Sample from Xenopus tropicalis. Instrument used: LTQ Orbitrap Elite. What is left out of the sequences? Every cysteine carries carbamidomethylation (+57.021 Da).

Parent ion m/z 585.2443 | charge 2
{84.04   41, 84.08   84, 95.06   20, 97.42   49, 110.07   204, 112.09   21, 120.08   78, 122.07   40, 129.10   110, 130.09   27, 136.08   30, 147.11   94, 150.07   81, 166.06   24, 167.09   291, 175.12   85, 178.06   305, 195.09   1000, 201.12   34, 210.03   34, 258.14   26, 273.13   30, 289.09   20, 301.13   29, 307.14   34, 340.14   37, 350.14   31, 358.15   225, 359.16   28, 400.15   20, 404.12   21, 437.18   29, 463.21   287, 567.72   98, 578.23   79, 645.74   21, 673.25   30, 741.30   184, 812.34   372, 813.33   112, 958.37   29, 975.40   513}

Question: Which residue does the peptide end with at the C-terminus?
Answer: R, that is, arginine.

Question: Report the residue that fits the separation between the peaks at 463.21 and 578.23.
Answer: The gap comes to 115.02. The residue that fits is aspartate (D), residue mass 115.03.

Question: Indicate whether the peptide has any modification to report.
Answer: No, there is none to report.

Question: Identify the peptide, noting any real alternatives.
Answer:
#1 GHYAYDCQR: 99%

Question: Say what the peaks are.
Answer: 84.04: Q-NH3 immonium | 110.07: H immonium | 112.09: R-NH3 immonium | 136.08: Y immonium | 167.09: a2 | 175.12: y1 | 195.09: b2 | 273.13: internal HY-CO | 289.09: internal CQ | 301.13: internal HY | 340.14: b3-H2O | 358.15: b3 | 359.16: b3 13C | 404.12: internal DCQ | 463.21: y3 | 578.23: y4 | 741.30: y5 | 812.34: y6 | 813.33: y6 13C | 958.37: y7-NH3 | 975.40: y7

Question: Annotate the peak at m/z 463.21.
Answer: Ion: y3. m/z: 463.21. Corresponds to the last 3 residues (CQR), charge 1+.